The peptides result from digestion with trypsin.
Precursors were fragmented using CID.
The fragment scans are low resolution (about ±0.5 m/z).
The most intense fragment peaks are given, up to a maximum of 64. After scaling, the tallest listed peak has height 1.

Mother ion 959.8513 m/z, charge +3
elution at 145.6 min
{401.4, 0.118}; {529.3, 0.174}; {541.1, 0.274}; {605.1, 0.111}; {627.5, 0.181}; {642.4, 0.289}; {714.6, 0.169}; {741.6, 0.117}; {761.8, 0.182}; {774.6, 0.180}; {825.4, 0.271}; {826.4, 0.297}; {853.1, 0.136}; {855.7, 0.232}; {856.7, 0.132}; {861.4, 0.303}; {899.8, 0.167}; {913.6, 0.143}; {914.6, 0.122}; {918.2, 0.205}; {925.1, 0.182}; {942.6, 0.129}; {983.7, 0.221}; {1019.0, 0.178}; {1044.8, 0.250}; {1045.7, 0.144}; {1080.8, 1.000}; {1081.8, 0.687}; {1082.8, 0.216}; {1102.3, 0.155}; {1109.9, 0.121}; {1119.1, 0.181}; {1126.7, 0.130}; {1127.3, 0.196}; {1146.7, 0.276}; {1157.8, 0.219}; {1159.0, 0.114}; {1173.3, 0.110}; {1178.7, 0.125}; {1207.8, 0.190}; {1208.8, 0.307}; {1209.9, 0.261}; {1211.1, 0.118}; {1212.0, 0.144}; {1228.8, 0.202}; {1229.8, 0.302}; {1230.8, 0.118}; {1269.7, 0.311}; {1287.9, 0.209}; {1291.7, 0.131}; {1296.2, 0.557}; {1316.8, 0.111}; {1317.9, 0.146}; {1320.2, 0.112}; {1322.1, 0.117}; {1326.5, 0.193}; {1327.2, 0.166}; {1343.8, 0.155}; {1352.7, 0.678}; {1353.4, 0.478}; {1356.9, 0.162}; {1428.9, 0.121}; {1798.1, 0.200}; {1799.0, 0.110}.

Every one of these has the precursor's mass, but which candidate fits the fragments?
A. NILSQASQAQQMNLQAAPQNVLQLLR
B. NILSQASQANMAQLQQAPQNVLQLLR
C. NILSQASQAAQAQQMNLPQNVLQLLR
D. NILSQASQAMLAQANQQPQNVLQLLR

D - NILSQASQAMLAQANQQPQNVLQLLR. Matched b and y ions per candidate: 14 for A, 17 for B, 14 for C and 23 for D.

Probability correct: 99%
Peak identities: 401.4 [y3 +LLR] | 642.4 [y5 +LQ] | 741.6 [y6 +V] | 855.7 [y7 +N] | 983.7 [y8 +Q] | 1080.8 [y9 +P] | 541.1 [y9²⁺] | 1208.8 [y10 +Q] | 605.1 [y10²⁺] | 761.8 [y13²⁺ +ANQ] | 861.4 [y15²⁺ +AQ] | 1019.0 [y18²⁺ +AML] | 627.5 [b6] | 913.6 [b9 +SQA] | 1044.8 [b10 +M] | 1157.8 [b11 +L] | 1228.8 [b12 +A] | 1356.9 [b13 +Q] | 1798.1 [b17] | 899.8 [b17²⁺] | 1352.7 [b25²⁺] | 1316.8 [y24-H2O²⁺] | 1109.9 [b21-H2O²⁺] | 714.6 [b7 or b14²⁺] | 856.7 [y7 M+1] | 1045.7 [b10 M+1] | 1081.8 [y9 M+1] | 1159.0 [b11 M+1] | 1209.9 [y10 M+1] | 1799.0 [b17 M+1]